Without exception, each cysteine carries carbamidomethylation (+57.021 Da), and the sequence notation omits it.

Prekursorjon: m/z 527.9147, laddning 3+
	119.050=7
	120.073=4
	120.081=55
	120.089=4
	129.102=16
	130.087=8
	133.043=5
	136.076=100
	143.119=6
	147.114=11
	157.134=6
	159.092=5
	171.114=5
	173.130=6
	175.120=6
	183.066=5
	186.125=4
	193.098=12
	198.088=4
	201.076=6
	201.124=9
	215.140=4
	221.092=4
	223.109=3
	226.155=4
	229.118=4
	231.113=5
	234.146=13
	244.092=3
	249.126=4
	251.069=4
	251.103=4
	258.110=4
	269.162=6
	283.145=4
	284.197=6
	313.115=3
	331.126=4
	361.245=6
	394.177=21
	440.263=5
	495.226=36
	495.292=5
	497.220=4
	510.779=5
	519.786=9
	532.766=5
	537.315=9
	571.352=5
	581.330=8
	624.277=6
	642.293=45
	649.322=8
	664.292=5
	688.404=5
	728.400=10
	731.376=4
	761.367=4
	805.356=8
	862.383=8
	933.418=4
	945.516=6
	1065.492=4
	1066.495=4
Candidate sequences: {"LGIYSDAGYFTCSK": "99%"}
Explained intensity: 66% | Cleavages seen: 10 of 13 | Neutral mass: 1580.722 Da | Order taken from the database: L1-G2, Y4-D6
Matched peaks: 147.114: y1, 234.146: y2, 394.177: y3, 495.226: y4, 642.293: y5, 805.356: y6, 862.383: y7, 933.418: y8, 171.114: b2, 284.197: b3, 649.322: b6, 129.102: y1-H2O, 130.087: y1-NH3, 143.119: a2, 193.098: internal GY-CO, 221.092: internal GY, 223.109: internal YS-CO, 231.113: internal FT-H2O, 244.092: internal DAG, 249.126: internal FT, 251.103: internal YS, 331.126: internal SDAG, 120.081: imm. F, 133.043: imm. C(cam), 136.076: imm. Y

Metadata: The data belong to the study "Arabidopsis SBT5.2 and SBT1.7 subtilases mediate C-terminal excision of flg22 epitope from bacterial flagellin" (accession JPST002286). Recorded for this sample: organism: Arabidopsis thaliana; strain: Columbia; material: submerged culture medium; genotype: wild type; medium: B5 liquid medium with 1% sucrose; extract: Lys-C/trypsin digest. Proteolysis was carried out with trypsin. Instrument: Q Exactive; fragmentation: HCD.